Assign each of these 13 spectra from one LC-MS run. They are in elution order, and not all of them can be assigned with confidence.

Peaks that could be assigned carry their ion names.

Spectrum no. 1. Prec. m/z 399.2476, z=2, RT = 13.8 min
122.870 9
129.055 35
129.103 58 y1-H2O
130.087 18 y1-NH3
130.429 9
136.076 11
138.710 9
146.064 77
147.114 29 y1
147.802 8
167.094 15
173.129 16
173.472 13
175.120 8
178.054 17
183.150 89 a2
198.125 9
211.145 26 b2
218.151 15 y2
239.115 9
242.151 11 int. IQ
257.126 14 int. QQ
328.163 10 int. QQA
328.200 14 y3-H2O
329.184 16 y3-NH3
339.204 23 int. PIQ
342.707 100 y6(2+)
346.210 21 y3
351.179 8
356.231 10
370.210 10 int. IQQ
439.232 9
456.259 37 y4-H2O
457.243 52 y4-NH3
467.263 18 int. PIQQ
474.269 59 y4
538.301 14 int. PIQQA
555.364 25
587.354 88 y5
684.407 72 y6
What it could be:
#1 IPIQQAK: near certain, 98%
Backbone bonds with an ion: 6 of 6 | Precursor neutral mass: 796.481 Da

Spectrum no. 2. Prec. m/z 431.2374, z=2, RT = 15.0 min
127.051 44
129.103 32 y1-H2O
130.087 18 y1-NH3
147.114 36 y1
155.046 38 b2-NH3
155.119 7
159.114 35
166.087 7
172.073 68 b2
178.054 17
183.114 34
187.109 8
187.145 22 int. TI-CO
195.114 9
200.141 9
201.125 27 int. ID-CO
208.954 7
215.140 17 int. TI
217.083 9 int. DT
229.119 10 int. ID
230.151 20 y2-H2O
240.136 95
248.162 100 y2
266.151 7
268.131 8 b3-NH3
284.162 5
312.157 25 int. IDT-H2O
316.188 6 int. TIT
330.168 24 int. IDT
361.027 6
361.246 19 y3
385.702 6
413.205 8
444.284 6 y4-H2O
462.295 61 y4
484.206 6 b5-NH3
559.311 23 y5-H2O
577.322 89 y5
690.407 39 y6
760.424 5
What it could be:
#1 GNIDTITK: near certain, 98%
Backbone bonds with an ion: 6 of 7 | Precursor neutral mass: 860.460 Da

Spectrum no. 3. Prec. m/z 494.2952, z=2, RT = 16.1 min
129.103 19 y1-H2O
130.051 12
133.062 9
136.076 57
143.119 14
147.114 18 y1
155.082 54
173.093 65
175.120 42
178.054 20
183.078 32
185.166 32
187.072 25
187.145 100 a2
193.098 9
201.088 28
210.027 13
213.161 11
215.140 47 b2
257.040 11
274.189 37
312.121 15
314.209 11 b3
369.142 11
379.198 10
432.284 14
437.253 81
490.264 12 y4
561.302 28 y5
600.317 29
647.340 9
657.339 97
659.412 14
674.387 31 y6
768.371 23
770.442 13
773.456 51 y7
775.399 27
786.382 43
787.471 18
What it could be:
#1 TIVIATQNK: very likely, 90%
Backbone bonds with an ion: 5 of 8 | Precursor neutral mass: 986.576 Da

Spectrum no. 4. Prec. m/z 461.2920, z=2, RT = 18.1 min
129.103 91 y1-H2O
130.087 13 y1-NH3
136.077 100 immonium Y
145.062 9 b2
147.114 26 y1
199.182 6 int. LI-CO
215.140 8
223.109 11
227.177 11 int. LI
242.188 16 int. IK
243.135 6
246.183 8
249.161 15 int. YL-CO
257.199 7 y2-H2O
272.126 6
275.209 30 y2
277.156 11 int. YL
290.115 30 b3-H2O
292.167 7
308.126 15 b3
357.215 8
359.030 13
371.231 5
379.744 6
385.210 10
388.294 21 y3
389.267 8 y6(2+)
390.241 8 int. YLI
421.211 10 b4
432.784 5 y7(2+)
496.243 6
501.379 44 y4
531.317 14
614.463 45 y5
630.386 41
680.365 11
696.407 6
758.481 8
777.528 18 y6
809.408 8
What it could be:
#1 GSYLIIKK: near certain, 98%
Backbone bonds with an ion: 7 of 7 | Precursor neutral mass: 920.569 Da

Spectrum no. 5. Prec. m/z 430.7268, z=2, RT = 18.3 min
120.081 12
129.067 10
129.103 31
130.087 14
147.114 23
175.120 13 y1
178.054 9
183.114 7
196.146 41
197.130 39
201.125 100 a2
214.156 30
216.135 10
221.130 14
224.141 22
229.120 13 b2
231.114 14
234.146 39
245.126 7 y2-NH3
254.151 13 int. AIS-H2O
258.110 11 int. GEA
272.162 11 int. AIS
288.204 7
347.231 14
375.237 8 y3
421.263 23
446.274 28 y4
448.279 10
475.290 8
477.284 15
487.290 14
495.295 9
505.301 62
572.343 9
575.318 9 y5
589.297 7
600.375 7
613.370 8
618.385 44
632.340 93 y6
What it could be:
#1 DLGEAISR: very likely, 90%
Backbone bonds with an ion: 5 of 7 | Precursor neutral mass: 859.439 Da
Further peaks fit a co-eluting peptide: QIIGTLSK, charge 2, m/z 430.27; its peaks: y1 147.114, y2 234.146, y3 347.231, y4 448.279, y5 505.301, y6 618.385

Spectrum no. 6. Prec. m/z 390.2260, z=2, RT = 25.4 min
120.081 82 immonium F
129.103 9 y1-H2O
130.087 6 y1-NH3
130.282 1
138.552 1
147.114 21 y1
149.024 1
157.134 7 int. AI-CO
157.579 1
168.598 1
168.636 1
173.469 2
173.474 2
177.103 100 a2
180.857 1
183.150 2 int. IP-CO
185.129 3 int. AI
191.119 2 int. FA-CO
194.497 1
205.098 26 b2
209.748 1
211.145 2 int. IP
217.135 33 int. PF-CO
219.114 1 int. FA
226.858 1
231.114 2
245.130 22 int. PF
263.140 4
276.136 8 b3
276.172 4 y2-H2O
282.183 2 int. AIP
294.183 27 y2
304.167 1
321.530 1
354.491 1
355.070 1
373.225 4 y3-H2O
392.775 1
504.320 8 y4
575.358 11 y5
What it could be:
#1 GFAIPFK: long shot, 35%
Precursor neutral mass: 778.437 Da

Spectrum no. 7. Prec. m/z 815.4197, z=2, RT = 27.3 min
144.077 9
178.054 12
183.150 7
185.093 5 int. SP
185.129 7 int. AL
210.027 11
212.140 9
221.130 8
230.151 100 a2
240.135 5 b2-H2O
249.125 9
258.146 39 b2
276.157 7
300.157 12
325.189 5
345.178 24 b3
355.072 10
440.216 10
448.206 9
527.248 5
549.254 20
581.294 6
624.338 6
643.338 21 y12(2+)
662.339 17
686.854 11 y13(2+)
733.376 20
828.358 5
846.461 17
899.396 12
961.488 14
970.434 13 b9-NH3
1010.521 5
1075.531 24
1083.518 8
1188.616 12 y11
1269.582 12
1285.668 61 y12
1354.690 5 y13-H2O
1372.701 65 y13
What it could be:
#1 EKSPESDITPQALSK: toss-up, 55%
Precursor neutral mass: 1628.825 Da
Further peaks fit a co-eluting peptide: TFLGELAAC[Carbamidomethyl]SPSSYK, charge 2, m/z 815.89; its peaks: b2 249.125, y5 581.294, y7 828.358, y8 899.396, y10 1083.518, y12 1269.582

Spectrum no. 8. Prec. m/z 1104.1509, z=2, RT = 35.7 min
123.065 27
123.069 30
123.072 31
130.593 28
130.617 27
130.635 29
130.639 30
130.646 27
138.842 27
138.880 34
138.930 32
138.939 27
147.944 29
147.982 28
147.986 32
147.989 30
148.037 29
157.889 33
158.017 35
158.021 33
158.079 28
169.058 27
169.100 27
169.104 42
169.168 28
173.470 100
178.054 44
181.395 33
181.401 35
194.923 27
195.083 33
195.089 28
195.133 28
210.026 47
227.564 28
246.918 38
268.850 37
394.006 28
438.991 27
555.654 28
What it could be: unassigned
Precursor neutral mass: 2206.287 Da

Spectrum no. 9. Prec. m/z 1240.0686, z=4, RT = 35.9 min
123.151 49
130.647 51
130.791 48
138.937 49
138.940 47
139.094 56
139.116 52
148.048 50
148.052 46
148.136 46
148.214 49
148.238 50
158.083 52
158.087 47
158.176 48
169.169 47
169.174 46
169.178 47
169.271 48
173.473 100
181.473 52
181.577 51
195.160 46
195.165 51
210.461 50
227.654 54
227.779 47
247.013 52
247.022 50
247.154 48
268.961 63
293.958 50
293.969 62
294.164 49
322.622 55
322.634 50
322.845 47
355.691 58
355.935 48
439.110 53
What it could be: unidentified
Precursor neutral mass: 4956.245 Da

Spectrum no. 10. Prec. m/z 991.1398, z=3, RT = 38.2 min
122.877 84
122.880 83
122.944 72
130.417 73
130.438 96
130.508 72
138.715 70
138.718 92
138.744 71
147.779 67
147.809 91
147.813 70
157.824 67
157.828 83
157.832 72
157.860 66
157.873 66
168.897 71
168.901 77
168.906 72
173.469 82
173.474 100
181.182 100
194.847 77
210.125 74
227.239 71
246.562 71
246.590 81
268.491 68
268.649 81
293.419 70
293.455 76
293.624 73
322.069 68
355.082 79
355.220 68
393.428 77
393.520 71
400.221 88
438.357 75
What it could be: unidentified
Precursor neutral mass: 2970.398 Da

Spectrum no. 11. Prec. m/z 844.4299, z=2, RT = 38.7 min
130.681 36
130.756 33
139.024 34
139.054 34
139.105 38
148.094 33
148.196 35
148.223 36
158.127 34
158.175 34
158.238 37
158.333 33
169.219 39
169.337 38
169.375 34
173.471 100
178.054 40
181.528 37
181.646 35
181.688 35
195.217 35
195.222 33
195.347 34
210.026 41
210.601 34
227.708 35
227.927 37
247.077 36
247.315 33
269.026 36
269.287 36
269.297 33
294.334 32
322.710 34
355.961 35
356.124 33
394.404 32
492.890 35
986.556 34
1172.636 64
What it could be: unassigned
Precursor neutral mass: 1686.845 Da

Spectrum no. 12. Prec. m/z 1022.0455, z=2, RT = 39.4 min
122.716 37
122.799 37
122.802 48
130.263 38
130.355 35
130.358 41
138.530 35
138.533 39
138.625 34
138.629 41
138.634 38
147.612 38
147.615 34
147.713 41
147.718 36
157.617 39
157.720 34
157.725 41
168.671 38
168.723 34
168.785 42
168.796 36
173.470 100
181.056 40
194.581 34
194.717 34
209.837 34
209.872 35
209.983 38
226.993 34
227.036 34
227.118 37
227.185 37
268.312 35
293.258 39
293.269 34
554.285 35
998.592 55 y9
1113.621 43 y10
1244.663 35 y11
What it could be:
#1 ATLVDLWMDPIQTIAEVK: toss-up, 60%
Precursor neutral mass: 2042.076 Da

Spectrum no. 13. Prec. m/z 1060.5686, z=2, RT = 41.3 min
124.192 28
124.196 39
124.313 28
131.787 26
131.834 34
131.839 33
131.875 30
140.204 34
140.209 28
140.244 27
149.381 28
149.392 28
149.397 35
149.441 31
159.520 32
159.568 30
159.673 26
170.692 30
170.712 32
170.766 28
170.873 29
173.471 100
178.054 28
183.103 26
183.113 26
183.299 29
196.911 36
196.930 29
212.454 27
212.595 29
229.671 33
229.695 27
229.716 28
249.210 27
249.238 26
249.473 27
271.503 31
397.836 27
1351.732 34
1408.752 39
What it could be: not identified
Precursor neutral mass: 2119.123 Da

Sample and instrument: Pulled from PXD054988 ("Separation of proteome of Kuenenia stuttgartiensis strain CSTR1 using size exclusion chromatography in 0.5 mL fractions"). Derived from Candidatus Kuenenia stuttgartensis. Cell extract of the anammox bacterium Kuenenia stuttgartiensis strain CSTR1 was separated by size exclusion chromatography into 0.5 mL fractions. Each fraction and the crude extract were analysed by shotgun proteomics to map protein elution profiles. French press lysis, SEC (Superdex 200, 100 mM ammonium bicarbonate), GAPDH internal standard, DTT/IAA, trypsin digestion, C18 desalting, nano-LC-MS/MS on Orbitrap Fusion, 60 min gradient. Sample details: run type: fraction series; strain: CSTR1; material: cell extract; extract: size exclusion fraction F4 (0.5 mL); fraction: F4. Cleavage enzyme: trypsin. MS/MS on Orbitrap Fusion, fragmentation by HCD.